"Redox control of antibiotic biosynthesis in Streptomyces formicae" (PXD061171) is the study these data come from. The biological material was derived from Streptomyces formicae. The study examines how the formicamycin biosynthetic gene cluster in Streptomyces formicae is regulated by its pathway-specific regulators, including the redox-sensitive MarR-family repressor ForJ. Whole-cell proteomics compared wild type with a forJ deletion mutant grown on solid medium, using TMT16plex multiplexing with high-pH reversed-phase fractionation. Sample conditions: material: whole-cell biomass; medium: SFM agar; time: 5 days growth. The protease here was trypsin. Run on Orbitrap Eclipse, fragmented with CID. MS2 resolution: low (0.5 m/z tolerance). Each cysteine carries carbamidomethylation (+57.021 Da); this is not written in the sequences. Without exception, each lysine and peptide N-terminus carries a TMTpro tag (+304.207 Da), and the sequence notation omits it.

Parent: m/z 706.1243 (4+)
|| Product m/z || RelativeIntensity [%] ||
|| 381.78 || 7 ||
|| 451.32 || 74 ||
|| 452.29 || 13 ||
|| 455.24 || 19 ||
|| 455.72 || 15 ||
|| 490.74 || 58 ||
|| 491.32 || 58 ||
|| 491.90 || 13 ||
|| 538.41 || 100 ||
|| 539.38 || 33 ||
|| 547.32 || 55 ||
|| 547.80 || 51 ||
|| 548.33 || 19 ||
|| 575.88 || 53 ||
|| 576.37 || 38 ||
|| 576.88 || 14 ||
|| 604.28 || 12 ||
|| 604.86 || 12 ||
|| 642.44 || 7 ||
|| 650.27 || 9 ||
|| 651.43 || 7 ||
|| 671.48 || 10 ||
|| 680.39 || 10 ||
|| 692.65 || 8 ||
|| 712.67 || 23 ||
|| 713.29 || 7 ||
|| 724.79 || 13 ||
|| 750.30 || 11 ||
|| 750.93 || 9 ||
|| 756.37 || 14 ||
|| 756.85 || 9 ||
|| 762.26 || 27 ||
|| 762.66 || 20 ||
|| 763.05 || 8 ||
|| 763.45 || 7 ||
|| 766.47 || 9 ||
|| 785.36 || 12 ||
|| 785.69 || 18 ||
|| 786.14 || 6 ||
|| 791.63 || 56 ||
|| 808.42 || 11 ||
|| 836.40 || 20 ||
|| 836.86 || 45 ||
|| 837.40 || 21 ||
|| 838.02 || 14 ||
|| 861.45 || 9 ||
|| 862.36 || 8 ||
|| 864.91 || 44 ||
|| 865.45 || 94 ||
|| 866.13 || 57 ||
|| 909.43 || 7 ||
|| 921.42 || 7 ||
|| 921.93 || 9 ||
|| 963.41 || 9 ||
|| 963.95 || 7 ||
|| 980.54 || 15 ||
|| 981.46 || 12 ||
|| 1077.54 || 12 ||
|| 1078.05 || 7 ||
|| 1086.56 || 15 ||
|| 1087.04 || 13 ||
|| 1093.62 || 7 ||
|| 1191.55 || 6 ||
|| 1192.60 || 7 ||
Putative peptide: AADEAFALGGDTPATSYLDISK
Estimated confidence: very strong
Molecular formula: C113[13C]14H199N25[15N]4O42
Monoisotopic mass: 2820.4679 Da
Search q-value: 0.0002
Species: Streptomyces formicae
Neutral mass: 2820.468 Da
Fragment ions:
451.32,y1
538.41,y2
766.47,y4
750.30,y11²⁺
808.42,y12²⁺
836.86,y13²⁺
865.45,y14²⁺
921.42,y15²⁺
381.78,b5²⁺
909.43,b6
980.54,b7
1093.62,b8
575.88,b9²⁺
712.67,b12²⁺
452.29,y1 M+1
539.38,y2 M+1
981.46,b7 M+1